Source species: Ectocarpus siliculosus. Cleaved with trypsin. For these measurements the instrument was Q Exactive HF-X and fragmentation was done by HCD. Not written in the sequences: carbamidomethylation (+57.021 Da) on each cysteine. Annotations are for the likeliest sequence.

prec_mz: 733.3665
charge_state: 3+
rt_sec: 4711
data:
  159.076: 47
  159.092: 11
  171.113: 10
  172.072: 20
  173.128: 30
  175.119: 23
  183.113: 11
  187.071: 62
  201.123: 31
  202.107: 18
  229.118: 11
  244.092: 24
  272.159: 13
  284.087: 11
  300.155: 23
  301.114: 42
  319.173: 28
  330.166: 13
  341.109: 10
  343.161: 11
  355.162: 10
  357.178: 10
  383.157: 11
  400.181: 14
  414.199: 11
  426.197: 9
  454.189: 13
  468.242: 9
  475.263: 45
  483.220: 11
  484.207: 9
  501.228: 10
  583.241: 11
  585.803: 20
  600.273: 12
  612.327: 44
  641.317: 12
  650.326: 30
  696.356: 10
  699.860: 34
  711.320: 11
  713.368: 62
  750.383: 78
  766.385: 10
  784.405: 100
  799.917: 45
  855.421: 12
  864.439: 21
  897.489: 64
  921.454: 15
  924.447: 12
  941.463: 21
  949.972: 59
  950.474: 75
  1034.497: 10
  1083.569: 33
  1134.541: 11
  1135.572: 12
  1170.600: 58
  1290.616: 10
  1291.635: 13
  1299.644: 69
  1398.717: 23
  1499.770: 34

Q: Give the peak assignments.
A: 159.076 (a2), 159.092 (immonium W), 171.113 (IG internal), 172.072 (GN internal), 173.128 (VT-CO internal), 175.119 (y1), 183.113 (VT-H2O internal), 187.071 (b2), 201.123 (VT internal), 229.118 (EV internal), 244.092 (NE internal), 272.159 (a3), 300.155 (b3), 301.114 (GNE internal), 319.173 (y3), 330.166 (EVT internal), 343.161 (NEV internal), 357.178 (b4), 400.181 (GNEV internal), 414.199 (IGNE internal), 454.189 (b5-NH3), 475.263 (y5), 583.241 (b6-NH3), 585.803 (y11^2), 612.327 (y6), 641.317 (y12-H2O^2), 650.326 (y12^2), 699.860 (y13^2), 713.368 (y7), 750.383 (y14^2), 784.405 (y8), 799.917 (y15^2), 864.439 (y16^2), 897.489 (y9), 921.454 (y17^2), 941.463 (y18-NH3^2), 949.972 (y18^2), 950.474 (y18^2 iso1), 1083.569 (y10), 1170.600 (y11), 1299.644 (y12), 1398.717 (y13), 1499.770 (y14)

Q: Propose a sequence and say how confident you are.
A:
1. DAIGNEVTVESWLATHGVGSR (high, 99%)

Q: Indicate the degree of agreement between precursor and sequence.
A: Against the calculated m/z of 733.3661, the error is +0.6 ppm.

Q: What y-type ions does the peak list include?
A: y1, y3, y5, y6, y7, y8, y9, y10, y11, y12, y13, y14, y15, y16, y17 and y18.

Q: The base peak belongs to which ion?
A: Peak m/z 784.405 -> y8: the last 8 residues (ATHGVGSR), charge 1+.

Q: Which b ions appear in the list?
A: b2, b3 and b4.